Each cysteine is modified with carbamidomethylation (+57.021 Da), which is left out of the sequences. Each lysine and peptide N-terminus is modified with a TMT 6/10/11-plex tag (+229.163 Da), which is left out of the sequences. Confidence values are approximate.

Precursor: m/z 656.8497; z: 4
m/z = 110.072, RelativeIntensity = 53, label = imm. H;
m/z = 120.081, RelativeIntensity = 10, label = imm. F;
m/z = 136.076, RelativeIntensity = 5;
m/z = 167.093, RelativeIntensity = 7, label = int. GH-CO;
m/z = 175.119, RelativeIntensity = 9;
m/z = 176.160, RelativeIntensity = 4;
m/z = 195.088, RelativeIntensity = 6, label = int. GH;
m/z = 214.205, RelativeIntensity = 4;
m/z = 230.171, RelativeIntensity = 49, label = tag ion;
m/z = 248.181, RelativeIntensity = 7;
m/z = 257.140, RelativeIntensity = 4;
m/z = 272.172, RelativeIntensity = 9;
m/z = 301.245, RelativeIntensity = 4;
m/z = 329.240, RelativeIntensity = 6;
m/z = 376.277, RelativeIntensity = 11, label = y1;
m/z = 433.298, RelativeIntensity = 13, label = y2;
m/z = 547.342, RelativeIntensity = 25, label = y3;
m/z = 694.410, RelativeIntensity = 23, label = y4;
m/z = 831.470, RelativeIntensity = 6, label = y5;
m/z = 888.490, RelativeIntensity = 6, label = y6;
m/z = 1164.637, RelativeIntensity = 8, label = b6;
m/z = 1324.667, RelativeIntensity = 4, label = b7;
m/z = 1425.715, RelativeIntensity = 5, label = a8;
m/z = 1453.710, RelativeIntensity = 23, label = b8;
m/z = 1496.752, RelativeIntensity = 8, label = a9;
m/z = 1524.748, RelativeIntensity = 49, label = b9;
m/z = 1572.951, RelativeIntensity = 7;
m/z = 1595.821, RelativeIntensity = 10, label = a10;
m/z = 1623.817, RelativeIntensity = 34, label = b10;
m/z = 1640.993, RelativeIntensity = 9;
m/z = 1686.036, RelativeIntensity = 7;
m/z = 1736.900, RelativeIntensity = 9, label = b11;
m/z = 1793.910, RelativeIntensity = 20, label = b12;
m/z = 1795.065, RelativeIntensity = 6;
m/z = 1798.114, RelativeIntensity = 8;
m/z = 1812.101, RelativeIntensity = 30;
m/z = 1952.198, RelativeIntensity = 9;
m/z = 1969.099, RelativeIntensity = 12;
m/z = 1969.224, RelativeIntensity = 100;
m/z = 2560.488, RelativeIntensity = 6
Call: MESTEKCEAVIGHFNGK
Conf.: 0.99
Modified residues: only the fixed ones
Calculated mass: 2623.3707 Da
Backbone bonds with an ion: 11 of 16
Species: Homo sapiens
Order taken from the database: M1-K6

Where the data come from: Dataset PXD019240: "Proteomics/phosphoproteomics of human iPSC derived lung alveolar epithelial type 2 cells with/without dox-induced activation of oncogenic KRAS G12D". Material from Homo sapiens was analysed. The sample: strain: iPSC line with NKX2-1 GFP and SFTPC tdTomato reporters; material: iPSC-derived alveolar epithelial type 2 cells; genotype: doxycycline-inducible KRAS G12D in AAVS1; extract: whole proteome; tmt mix: doxycycline vs vehicle. Enzyme: trypsin. Acquisition instrument: Q Exactive HF-X. Peaks come from MaxQuant's processed lists, in which most multiply charged fragments are given as 1+.